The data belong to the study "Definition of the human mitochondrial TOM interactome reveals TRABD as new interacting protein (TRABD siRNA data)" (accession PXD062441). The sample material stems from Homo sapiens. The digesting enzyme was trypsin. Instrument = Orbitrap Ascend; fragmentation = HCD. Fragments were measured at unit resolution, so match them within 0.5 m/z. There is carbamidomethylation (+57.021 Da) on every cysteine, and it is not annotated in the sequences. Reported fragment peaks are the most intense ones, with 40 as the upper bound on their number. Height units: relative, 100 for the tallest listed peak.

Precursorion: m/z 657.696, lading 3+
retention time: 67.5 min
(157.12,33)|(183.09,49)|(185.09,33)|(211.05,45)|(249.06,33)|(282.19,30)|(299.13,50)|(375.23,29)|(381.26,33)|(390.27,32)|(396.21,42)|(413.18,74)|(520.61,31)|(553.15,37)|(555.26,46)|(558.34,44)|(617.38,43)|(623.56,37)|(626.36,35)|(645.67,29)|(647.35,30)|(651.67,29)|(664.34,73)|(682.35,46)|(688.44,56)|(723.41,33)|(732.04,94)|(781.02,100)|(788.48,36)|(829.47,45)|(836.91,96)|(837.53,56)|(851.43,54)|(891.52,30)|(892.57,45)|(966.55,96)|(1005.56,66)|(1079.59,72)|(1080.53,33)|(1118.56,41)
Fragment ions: 185.09 [y1 +R[+10.0083]], 626.36 [y6], 891.52 [y8 +QH], 1005.56 [y9 +N], 1118.56 [y10 +I], 732.04 [y13^2 +CAL], 788.48 [y14^2 +L], 836.91 [y15^2 +P], 558.34 [y15^3], 299.13 [b3 +QGI], 396.21 [b4 +P], 966.55 [b9], 282.19 [b3-NH3]
Call: QGIPLCALINQHLSGLAR[+10.0083] - very high
Elemental formula: C79[13C]6H145N23[15N]4O24S; Calculated mass: 1970.0759 Da; Backbone bonds with an ion: 8 of 17; Observed mass: 1970.066 Da